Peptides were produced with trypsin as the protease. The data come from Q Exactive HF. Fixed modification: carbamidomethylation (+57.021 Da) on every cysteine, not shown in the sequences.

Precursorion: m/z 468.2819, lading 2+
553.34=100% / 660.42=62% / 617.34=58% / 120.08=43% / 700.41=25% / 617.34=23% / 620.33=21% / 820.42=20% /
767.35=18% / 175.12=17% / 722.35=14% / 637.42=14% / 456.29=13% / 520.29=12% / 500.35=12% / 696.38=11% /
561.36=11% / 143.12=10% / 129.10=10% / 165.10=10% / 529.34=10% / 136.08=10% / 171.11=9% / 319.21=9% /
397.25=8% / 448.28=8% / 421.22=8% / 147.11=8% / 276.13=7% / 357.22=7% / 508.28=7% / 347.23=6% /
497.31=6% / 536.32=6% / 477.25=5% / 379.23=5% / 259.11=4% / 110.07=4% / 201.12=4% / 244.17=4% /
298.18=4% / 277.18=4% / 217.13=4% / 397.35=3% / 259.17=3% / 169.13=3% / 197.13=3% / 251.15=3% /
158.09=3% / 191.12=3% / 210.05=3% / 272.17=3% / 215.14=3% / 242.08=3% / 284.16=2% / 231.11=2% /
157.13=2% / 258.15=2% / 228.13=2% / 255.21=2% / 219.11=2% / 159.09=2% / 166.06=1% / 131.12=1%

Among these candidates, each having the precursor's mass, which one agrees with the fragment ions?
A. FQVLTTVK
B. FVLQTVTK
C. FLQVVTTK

FQVLTTVK (A).

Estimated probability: 98%
Fragment ions: 120.08 -> F immonium, 129.10 -> y1-H2O, 147.11 -> y1, 259.11 -> b2-NH3, 276.13 -> b2, 347.23 -> y3, 448.28 -> y4, 561.36 -> y5, 660.42 -> y6